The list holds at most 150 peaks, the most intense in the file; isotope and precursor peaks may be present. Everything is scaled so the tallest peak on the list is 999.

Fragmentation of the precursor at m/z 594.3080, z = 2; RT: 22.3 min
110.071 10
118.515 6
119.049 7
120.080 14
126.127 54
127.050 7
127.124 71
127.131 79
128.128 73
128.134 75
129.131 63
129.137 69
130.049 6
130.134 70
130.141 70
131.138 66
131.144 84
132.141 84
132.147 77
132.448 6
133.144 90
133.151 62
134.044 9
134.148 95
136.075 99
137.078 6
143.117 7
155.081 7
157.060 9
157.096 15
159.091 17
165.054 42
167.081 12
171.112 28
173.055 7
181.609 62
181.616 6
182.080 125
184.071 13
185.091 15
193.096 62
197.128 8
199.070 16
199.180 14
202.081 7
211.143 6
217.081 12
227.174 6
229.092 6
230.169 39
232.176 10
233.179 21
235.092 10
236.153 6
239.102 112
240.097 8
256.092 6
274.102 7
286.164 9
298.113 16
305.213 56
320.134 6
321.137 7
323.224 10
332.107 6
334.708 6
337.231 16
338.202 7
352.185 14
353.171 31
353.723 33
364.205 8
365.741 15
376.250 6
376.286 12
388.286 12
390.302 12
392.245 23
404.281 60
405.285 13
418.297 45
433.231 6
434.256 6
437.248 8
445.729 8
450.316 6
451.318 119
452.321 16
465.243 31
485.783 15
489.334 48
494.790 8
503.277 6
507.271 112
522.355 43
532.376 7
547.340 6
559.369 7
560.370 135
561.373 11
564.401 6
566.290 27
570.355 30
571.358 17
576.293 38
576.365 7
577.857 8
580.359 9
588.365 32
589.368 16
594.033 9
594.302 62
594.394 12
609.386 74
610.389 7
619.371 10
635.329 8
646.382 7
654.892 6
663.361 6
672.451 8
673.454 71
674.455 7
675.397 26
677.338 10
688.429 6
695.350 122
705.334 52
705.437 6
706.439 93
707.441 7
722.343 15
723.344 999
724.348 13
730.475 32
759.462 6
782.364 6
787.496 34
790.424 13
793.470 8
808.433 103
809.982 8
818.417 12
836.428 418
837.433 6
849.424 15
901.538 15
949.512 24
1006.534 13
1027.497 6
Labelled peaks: 182.080 = y1 +Y; 239.102 = y2 +G; 352.185 = y3 +I; 392.245 = b1 +[TMTpro]-S; 507.271 = b2 +D; 723.344 = b4 +SE; 836.428 = b5 +I; 949.512 = b6 +I; 1006.534 = b7 +G; 576.293 = b3-H2O; 705.334 = b4-H2O; 818.417 = b5-H2O; 695.350 = a4; 808.433 = a5; 594.302 = precursor 2+; 143.117 = int IG-CO; 171.112 = int IG; 199.070 = int SE-H2O; 199.180 = int II-CO; 217.081 = int SE; 227.174 = int II; 332.107 = int DSE; 136.075 = Imm-Y; 305.213 = intact tag; 126.127 = reporter; 127.124 = reporter; 127.131 = reporter; 128.128 = reporter; 128.134 = reporter; 129.131 = reporter; 129.137 = reporter; 130.134 = reporter; 130.141 = reporter; 131.138 = reporter; 131.144 = reporter; 132.141 = reporter; 132.147 = reporter; 133.144 = reporter; 133.151 = reporter; 134.148 = reporter; 137.078 = Imm-Y isotope; 724.348 = b4 isotope; 837.433 = b5 isotope
Top hit: [TMTpro]-SDSEIIGY, near certain
Modifications: a TMTpro tag on the N-terminus | Chemical formula: C46[13C]7H83N9[15N]2O19 | Calculated monoisotopic mass: 1186.6042 Da | Mass error: -2.3 ppm | Intensity explained: 65% | Bond coverage: 6 of 7 | Species: Homo sapiens | Order not shown by the fragments: S3-E4

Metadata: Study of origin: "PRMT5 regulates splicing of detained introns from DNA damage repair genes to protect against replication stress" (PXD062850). Derived from Homo sapiens. Recorded for this sample: material: Merkel cell carcinoma cells. Peptides were produced with trypsin as the protease. Acquisition: HCD on Orbitrap Eclipse.